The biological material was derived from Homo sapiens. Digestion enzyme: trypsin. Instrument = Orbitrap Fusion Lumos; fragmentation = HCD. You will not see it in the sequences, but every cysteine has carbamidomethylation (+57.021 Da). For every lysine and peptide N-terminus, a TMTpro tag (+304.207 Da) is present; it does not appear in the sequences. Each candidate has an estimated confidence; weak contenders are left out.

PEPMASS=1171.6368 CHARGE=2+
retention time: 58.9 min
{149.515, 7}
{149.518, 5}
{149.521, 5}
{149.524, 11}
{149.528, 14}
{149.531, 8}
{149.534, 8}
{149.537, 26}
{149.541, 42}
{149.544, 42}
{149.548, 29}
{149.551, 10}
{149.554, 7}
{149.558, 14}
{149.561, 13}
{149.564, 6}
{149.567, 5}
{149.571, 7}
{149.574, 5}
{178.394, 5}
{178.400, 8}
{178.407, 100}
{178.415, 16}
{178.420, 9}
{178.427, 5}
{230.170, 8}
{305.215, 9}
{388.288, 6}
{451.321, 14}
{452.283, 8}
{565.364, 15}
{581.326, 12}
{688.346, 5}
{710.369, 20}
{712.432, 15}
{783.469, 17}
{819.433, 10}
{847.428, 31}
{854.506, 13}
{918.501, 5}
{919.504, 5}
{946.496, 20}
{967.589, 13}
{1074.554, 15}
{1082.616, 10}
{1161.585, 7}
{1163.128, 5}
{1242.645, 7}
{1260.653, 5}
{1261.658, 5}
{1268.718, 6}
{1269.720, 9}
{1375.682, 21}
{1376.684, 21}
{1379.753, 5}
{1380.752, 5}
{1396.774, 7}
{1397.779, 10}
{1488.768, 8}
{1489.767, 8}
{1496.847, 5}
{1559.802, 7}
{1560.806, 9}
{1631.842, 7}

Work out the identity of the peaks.
- y_1, 451.321
- y_2, 565.364
- y_3, 712.432
- y_4, 783.469
- y_5, 854.506
- y_6, 967.589
- y_7, 1082.616
- y_9, 1268.718
- y_10, 1396.774
- b_1, 452.283
- b_2, 581.326
- b_3, 710.369
- b_4, 847.428
- b_5, 946.496
- b_6, 1074.554
- b_7, 1161.585
- b_8, 1260.653
- b_9, 1375.682
- b_9++, 688.346
- b_10, 1488.768
- b_11, 1559.802
- y_10-NH3, 1379.753
- b_8-H2O, 1242.645
- a_4, 819.433
- a_5, 918.501
- precursor-NH3++, 1163.128
- whole tag, 305.215
- a_5 iso1, 919.504
- b_8 iso1, 1261.658
- y_9 iso1, 1269.720
- b_9 iso1, 1376.684
- y_10-NH3 iso1, 1380.752
- y_10 iso1, 1397.779
- b_10 iso1, 1489.767
- b_11 iso1, 1560.806

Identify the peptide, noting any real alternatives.
FEEHVQSVDIAAFNK, secure

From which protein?
Elongation factor 1-delta (EEF1D, P29692), residues 266 to 280.

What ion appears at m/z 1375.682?
Peak m/z 1375.682 -> b_9: the first 9 residues (FEEHVQSVD), charge 1+.

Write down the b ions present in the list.
b1, b2, b3, b4, b5, b6, b7, b8, b9, b10 and b11.

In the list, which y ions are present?
y1, y2, y3, y4, y5, y6, y7, y9 and y10.